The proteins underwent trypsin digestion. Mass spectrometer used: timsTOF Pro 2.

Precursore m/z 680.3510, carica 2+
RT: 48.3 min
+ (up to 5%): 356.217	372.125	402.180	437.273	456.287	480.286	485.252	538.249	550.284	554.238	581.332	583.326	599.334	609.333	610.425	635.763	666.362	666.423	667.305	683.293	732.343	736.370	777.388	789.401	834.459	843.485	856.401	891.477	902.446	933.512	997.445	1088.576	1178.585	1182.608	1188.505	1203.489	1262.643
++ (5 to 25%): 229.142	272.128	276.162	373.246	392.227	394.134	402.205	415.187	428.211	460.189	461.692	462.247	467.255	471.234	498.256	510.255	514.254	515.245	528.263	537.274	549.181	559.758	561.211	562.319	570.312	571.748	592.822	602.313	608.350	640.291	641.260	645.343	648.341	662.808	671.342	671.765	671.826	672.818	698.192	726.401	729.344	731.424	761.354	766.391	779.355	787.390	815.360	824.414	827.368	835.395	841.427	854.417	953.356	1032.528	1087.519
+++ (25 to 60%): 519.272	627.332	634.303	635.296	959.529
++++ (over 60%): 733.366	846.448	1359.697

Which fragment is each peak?
272.128 is b3, 356.217 is internal-ELL, 462.247 is y4, 514.254 is b5, 519.272 is y5, 602.313 is y11++, 609.333 is b6-H2O, 627.332 is b6, 634.303 is y6, 671.342 is p-H2O++, 671.826 is p-NH3++, 726.401 is b7, 733.366 is y7, 841.427 is b8, 846.448 is y8, 959.529 is y9, 1088.576 is y10, 1359.697 is p

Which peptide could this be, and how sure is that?
- VGDELLVDGGMVR	very high